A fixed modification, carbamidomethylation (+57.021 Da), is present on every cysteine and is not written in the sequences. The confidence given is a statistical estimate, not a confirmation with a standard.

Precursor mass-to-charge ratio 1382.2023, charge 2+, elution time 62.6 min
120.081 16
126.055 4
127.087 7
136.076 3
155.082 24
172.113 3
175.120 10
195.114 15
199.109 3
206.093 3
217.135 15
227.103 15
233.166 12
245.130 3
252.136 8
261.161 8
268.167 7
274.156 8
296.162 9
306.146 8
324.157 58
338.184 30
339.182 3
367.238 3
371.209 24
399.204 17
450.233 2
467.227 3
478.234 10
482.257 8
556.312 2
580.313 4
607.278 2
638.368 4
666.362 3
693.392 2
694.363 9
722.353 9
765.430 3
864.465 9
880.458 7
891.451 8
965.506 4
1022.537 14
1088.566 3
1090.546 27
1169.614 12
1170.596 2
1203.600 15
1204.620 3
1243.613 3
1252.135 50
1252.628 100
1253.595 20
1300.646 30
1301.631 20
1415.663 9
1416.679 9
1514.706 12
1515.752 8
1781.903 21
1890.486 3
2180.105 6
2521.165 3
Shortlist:
- FLPPEPGPFPGIVDMFGTGGGLLEYR: very high
Calculated monoisotopic mass: 2762.3778 Da | Mass error: +4.4 ppm | Explained intensity: 68% | Cleavages seen: 16 of 25
Identified fragments:
120.081,Imm-F
136.076,Imm-Y
175.120,y1
233.166,a2
252.136,int PGP
261.161,b2
268.167,int PGI
306.146,int FGT
324.157,int PPE
338.184,y2
367.238,int PGIV
399.204,int PGPF
467.227,y3
478.234,int PPEPG
580.313,y4
693.392,y5
864.465,y8
891.451,y17²⁺
965.506,y9
1022.537,y10
1090.546,y21²⁺
1169.614,y11
1203.600,y23²⁺
1243.613,y24-NH3²⁺
1252.135,y24²⁺
1252.628,y24²⁺+i
1300.646,y12
1415.663,y13
1416.679,y13+i
1514.706,y14
1781.903,y17
2180.105,y21

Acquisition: Species: Homo sapiens. Fragmentation type: HCD.